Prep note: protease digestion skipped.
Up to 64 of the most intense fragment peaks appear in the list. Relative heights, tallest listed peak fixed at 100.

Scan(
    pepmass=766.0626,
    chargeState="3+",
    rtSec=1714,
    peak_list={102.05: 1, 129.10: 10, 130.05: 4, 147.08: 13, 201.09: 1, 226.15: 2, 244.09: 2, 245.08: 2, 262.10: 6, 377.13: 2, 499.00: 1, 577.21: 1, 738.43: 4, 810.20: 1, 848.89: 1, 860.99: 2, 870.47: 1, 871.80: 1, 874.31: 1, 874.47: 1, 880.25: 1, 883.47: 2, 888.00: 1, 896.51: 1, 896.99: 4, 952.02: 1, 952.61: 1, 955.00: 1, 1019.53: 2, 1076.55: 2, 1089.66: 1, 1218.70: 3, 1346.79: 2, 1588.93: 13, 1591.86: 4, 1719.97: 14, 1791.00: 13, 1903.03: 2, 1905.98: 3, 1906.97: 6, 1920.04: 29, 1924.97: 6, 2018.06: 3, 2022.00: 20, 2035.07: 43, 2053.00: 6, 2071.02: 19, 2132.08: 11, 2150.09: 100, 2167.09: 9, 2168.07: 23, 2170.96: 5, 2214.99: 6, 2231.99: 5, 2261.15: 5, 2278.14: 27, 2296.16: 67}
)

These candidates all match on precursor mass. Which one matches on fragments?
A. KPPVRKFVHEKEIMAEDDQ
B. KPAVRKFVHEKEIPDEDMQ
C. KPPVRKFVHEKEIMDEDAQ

KPPVRKFVHEKEIMAEDDQ (A).

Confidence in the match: 99%
Assigned peaks: b(18) (2150.09), prec (2296.16), b(17) (2035.07), b(16) (1920.04), y(18) (2168.07), y(17) (2071.02), b(14) (1719.97), b(15) (1791.00), b(13) (1588.93), y(1) (147.08), b(18)-H2O (2132.08), y(17)-H2O (2053.00), y(2) (262.10), y(1)-NH3 (130.05), b(12) 2+ (738.43), b(17)-NH3 (2018.06), b(10) (1218.70), y(2)-NH3 (245.08), y(3) (377.13), b(16)-NH3 (1903.03), b(2) (226.15), b(11) (1346.79), y(2)-H2O (244.09), b(9) (1089.66), b(16)-NH3 2+ (952.02), b(8) (952.61), y(5) (577.21), AE internal (201.09), E immonium (102.05)